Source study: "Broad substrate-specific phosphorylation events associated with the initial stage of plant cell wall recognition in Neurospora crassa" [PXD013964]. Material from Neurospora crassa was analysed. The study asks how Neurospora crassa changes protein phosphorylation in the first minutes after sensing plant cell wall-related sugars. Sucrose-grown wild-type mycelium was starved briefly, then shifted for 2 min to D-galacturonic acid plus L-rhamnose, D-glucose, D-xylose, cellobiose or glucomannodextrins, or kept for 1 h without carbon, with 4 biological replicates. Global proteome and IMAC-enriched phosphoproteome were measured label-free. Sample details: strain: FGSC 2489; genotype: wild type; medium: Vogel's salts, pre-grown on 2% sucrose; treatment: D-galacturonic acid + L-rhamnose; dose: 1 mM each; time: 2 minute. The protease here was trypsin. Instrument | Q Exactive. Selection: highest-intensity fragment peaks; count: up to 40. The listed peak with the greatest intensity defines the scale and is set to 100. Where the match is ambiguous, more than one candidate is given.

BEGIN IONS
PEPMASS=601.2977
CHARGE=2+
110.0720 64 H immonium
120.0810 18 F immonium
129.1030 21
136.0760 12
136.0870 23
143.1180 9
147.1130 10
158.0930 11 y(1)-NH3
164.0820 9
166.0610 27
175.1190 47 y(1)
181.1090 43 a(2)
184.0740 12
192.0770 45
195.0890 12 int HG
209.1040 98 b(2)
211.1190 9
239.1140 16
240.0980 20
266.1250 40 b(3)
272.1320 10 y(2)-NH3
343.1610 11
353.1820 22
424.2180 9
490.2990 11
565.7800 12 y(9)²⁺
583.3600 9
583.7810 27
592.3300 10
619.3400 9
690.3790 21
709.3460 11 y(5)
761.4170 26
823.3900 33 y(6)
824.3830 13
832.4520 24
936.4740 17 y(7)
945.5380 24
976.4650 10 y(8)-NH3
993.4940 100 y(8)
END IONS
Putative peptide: AHGINC[Carbamidomethyl]FINR (prob. 99%)
Modified residues: carbamidomethylation on C6
Chemical formula: C51H80N18O14S
Precursor mass error: -1.1 ppm
Explained intensity: 55%
From protein: T-complex protein 1 subunit beta (NCU02207, Q7S465)
Location: 281-290
Species: Neurospora crassa
Neutral mass: 1200.581 Da
Order taken from the database: C6-N9